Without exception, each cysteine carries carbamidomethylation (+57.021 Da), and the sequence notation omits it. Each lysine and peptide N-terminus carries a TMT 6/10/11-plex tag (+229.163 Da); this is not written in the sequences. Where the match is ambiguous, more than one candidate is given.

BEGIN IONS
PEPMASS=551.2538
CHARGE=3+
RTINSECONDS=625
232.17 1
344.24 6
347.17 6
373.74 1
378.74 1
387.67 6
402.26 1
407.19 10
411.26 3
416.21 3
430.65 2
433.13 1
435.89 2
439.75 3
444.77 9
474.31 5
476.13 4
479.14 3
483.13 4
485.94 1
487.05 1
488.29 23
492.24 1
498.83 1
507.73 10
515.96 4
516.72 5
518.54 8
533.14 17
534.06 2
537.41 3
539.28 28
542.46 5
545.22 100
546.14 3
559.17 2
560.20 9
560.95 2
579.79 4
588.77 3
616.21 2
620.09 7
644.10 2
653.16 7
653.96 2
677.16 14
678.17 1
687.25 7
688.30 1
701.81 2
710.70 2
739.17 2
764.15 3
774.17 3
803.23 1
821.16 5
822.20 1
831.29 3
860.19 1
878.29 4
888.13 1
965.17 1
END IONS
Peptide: NSGAGASGGSGSGEN[+0.9840]GR (very strong, 98%)
Mods: deamidation on N15 | Calculated mass: 1650.7397 Da | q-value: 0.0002 | Observed mass: 1650.740 Da
Explained peaks: [(347.17, "y3"), (407.19, "b8-H2O^2+"), (411.26, "y9^2+"), (416.21, "b8^2+"), (439.75, "y10^2+"), (444.77, "b9^2+"), (476.13, "y4"), (483.13, "y11^2+"), (488.29, "b10^2+ or b3"), (507.73, "b11-H2O^2+"), (516.72, "b11^2+"), (518.54, "y12^2+"), (533.14, "y5"), (534.06, "y5 M+1"), (545.22, "parent-H2O^3+"), (559.17, "b4"), (560.20, "b12^2+"), (588.77, "b13^2+"), (616.21, "b5"), (620.09, "y6"), (677.16, "y7"), (678.17, "y7 M+1"), (687.25, "b6"), (688.30, "b6 M+1"), (764.15, "y8"), (774.17, "b7"), (821.16, "y9"), (822.20, "y9 M+1"), (831.29, "b8"), (878.29, "y10")]

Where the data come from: Sample from Mus musculus. Cleaved with trypsin. The fragmentation method was CID. MS2 resolution: low (0.5 m/z tolerance).